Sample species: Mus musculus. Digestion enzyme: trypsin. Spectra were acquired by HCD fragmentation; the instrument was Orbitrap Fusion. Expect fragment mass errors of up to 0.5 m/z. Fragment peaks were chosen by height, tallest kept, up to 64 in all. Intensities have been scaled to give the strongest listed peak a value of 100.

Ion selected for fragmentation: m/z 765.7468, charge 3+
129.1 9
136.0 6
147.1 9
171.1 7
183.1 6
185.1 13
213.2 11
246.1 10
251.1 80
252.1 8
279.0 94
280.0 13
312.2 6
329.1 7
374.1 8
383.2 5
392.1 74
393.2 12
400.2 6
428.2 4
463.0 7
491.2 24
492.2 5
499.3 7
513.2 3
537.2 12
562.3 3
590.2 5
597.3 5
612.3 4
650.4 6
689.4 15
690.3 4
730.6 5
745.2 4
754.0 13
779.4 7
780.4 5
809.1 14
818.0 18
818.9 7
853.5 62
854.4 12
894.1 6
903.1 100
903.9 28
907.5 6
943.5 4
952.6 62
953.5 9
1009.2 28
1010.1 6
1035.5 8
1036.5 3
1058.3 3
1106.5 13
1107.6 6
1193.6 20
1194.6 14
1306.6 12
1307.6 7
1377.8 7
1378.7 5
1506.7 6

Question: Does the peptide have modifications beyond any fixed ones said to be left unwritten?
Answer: No modification to report.

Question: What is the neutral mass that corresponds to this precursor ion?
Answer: With 1.00728 as the proton mass, (m/z − 1.00728) × 3 = 2294.219 Da.

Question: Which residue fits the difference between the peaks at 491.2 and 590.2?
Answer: A residue mass of 99.1, that of valine (V), matches the observed gap of 99.0.

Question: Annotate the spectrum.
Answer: y1+ (147.1), y2+ (246.1), y4+ (537.2), y5+ (650.4), y6+ (779.4), y7+ (907.5), y8+ (1035.5), y9+ (1106.5), y10+ (1193.6), y10++ (597.3), y11+ (1306.6), y12+ (1377.8), y12++ (689.4), y13+ (1506.7), y13++ (754.0), y14++ (818.0), y15++ (853.5), y16++ (903.1), y17++ (952.6), y18++ (1009.2), b2+ (279.0), b3+ (392.1), b4+ (491.2), b5+ (590.2), y1-H2O+ (129.1), y14-H2O++ (809.1), y17-H2O++ (943.5), a2+ (251.1), a5+ (562.3), immonium Y (136.0), b3+ iso1 (393.2), b4+ iso1 (492.2), y8+ iso1 (1036.5), y9+ iso1 (1107.6), y10+ iso1 (1194.6), y11+ iso1 (1307.6), y12+ iso1 (1378.7)

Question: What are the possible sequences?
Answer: DYLVVAQEALSAQKEIYQVK
P(correct): 0.99

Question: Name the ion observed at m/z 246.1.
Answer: The m/z 246.1 peak is y2+, meaning the last 2 residues (VK), charge 1+.

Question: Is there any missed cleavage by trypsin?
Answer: 1 altogether: after K14.

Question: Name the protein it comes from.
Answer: Protein KIBRA (Wwc1, Q5SXA9), residues 98 to 117.

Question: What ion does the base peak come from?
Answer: mz=903.1; ion=y16++; description=the last 16 residues (VAQEALSAQKEIYQVK), charge 2+